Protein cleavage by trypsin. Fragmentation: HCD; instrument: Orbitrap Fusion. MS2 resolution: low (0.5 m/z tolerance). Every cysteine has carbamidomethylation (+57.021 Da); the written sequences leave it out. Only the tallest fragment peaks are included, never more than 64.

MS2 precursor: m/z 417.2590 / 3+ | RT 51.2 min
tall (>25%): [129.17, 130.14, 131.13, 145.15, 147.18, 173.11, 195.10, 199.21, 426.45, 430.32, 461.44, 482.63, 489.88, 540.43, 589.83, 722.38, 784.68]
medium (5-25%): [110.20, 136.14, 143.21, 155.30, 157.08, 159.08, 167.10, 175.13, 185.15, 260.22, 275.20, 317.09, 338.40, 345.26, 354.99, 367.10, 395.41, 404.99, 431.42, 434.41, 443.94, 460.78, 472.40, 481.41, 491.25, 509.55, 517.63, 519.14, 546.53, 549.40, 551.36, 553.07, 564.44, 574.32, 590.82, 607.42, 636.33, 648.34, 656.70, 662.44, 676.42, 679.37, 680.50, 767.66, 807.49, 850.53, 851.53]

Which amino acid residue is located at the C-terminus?
It is lysine (K).

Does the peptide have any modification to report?
Modifications to report: none.

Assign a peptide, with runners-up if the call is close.
ASLGHQLILGLK, 99%

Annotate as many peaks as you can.
147.18: y1, 260.22: y2, 317.09: y3, 430.32: y4, 656.70: y6, 784.68: y7, 461.44: y8^2+, 489.88: y9^2+, 546.53: y10^2+, 589.83: y11^2+, 159.08: b2, 129.17: y1-H2O, 110.20: Imm-H

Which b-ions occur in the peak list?
b2.

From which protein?
DUF2147 domain-containing protein (KEC54_18765, A0AAX3WAI9), residues 102 to 113; it is shared, with other genes numbering 2.